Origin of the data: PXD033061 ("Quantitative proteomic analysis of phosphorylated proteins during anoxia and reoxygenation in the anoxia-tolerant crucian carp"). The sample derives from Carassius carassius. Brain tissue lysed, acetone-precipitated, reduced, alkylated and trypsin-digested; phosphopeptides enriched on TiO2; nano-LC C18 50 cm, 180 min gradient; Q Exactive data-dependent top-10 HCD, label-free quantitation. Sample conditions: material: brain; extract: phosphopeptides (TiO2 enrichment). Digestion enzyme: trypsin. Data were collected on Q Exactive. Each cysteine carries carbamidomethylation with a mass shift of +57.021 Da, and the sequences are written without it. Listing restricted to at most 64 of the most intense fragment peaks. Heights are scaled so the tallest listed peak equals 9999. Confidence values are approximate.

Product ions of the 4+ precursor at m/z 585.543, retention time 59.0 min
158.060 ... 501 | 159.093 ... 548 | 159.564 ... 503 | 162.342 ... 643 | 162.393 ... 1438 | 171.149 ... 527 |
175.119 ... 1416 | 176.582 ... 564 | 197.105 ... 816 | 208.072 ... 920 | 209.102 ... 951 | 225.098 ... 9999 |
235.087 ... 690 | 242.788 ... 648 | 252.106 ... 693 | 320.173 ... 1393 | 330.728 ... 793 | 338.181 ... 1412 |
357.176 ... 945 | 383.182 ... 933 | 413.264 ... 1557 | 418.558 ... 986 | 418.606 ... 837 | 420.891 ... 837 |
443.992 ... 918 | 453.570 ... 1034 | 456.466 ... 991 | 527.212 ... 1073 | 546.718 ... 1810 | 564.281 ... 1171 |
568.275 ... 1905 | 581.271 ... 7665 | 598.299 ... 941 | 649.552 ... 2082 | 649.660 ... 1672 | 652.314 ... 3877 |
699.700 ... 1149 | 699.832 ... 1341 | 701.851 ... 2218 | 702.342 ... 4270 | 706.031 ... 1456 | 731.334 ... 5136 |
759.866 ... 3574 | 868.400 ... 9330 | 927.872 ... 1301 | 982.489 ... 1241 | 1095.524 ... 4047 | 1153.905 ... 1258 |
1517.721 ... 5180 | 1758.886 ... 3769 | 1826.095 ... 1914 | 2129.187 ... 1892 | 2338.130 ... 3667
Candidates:
- SHLQDLKDVAHNIHYETYR	0.99
Molecular formula: C103H155N31O32 | Theoretical neutral mass: 2338.1454 Da | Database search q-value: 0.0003 | Protein: Septin-9-like isoform X1 (LOC113042962, A0A6P6JE14) | Location: 779-797 | Measured neutral mass: 2338.143 Da
Peak assignments: 175.119 (y1), 197.105 (a2), 209.102 (int(AH)), 225.098 (b2), 320.173 (b3-H2O), 338.181 (b3), 357.176 (int(LQD)), 453.570 (b12(3+)), 568.275 (y4), 581.271 (b5), 652.314 (y10(2+)), 701.851 (y11(2+)), 731.334 (y5), 868.400 (y6), 1095.524 (y8), 1517.721 (y12), 1758.886 (y14)